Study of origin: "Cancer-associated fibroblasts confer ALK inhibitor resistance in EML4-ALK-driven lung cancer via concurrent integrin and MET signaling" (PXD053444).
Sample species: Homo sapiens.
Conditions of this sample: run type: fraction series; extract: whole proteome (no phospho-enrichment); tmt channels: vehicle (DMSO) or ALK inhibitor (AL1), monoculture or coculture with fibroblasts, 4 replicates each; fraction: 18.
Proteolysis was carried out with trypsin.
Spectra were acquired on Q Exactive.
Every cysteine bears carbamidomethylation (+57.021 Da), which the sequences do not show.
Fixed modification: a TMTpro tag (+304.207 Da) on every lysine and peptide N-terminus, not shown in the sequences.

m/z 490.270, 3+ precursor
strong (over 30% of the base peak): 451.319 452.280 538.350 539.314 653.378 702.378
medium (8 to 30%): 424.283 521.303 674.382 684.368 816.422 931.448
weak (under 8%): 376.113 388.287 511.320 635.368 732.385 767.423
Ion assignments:
y1 +K 451.319
y2 +S 538.350
y3 +D 653.378
y4 +N 767.423
b1 +F 452.280
b2 +S 539.314
b3 +Y 702.378
b4 +N 816.422
b5 +D 931.448
y3-H2O 635.368
b2-H2O 521.303
b3-H2O 684.368
a1 424.283
a2 511.320
a3 674.382
First choice: FSYNDSK
Match confidence: 99%
PTMs: only the fixed ones
Formula: C54[13C]14H103N11[15N]4O20
Monoisotopic mass: 1467.7855 Da
Matched intensity: 96%
Bond coverage: 6 of 6
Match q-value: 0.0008
Protein: LIM domain only protein 7 (LMO7, Q8WWI1)
Species: Homo sapiens
Neutral mass: 1467.788 Da
Residues whose order the peaks leave open: none